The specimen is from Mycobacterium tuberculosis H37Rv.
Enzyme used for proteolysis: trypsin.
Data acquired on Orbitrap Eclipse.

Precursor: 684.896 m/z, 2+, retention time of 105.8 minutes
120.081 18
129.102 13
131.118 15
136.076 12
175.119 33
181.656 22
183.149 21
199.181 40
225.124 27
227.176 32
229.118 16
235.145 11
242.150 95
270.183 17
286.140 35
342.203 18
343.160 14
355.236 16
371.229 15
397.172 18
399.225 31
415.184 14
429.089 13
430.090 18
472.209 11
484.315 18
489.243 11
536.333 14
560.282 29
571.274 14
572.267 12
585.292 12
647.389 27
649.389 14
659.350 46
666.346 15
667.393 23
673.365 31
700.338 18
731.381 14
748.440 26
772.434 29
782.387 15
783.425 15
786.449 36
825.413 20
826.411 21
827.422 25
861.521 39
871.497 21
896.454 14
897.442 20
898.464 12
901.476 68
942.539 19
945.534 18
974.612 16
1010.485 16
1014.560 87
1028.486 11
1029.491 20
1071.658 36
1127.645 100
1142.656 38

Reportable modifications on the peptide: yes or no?
None.

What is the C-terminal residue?
It is arginine (R).

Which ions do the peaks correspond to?
* 175.12 = y1
* 489.24 = y4
* 560.28 = y5
* 673.37 = y6
* 786.45 = y7
* 901.48 = y8
* 1014.56 = y9
* 1127.65 = y10
* 242.15 = b2
* 355.24 = b3
* 225.12 = b2-NH3
* 342.20 = int(ILD)

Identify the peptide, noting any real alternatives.
LQILDLLAQGER
Match confidence: 99%
Probably co-isolated: IISLAVLGLDAAGR (2+), giving b2 227.18, y7 659.35, y8 772.43, y9 871.50, y10 942.54, y12 1142.66